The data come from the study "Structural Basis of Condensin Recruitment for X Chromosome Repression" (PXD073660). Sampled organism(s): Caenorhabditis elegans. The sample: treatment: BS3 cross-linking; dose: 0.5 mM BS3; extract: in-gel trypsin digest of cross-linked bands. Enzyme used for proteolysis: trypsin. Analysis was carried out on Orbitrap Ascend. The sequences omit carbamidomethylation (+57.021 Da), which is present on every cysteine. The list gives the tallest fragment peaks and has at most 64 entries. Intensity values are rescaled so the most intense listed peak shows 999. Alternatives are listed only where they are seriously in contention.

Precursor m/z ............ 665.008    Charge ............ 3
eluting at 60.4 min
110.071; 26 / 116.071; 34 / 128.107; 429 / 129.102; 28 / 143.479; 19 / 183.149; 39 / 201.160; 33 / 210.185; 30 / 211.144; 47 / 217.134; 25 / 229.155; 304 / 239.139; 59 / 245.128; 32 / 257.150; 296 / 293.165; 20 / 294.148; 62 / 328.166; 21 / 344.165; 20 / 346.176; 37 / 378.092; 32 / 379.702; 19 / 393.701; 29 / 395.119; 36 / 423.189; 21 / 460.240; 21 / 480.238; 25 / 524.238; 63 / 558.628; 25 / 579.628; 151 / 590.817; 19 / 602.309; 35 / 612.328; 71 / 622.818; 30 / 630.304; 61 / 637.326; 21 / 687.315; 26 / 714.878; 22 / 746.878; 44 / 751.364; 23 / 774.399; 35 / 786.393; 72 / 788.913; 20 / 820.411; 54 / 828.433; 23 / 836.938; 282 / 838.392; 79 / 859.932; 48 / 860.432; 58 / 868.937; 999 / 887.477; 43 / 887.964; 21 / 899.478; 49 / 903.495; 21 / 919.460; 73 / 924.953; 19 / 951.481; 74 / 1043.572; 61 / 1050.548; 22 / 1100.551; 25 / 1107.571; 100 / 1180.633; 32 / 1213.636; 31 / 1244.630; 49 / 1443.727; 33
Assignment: [Acetyl]-ITPFTFHGVISNITEM[Oxidation]K (confidence 0.85)
Modifications: acetylation on the N-terminus and oxidation on M16
Calculated mass: 1992.0027 Da
Intensity explained: 82%
Bonds covered: 14 of 16
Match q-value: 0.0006
Protein match: Zinc finger protein sdc-3 (sdc-3, P34706)
Organism: Caenorhabditis elegans
Measured neutral mass: 1992.002 Da
Identified fragments: 294.148: y(2), 423.189: y(3), 524.238: y(4), 637.326: y(5), 751.364: y(6), 838.392: y(7), 951.481: y(8), 1050.548: y(9), 1107.571: y(10), 1244.630: y(11), 622.818: y(11)++, 746.878: y(13)++, 820.411: y(14)++, 868.937: y(15)++, 579.628: y(15)+++, 919.460: y(16)++, 257.150: b(2), 129.102: y(1)-H2O, 460.240: y(4)-CH4SO, 774.399: y(7)-CH4SO, 887.477: y(8)-CH4SO, 1043.572: y(10)-CH4SO, 1180.633: y(11)-CH4SO, 590.817: y(11)-CH4SO++, 714.878: y(13)-CH4SO++, 836.938: y(15)-CH4SO++, 859.932: y(15)-H2O++, 239.139: b(2)-H2O, 128.107: a(1), 229.155: a(2), 217.134: internal PF-CO, 245.128: internal PF, 328.166: internal TPF-H2O, 346.176: internal TPF, 630.304: internal PFTFH, 110.071: immonium H, 860.432: y(15)-H2O++ iso1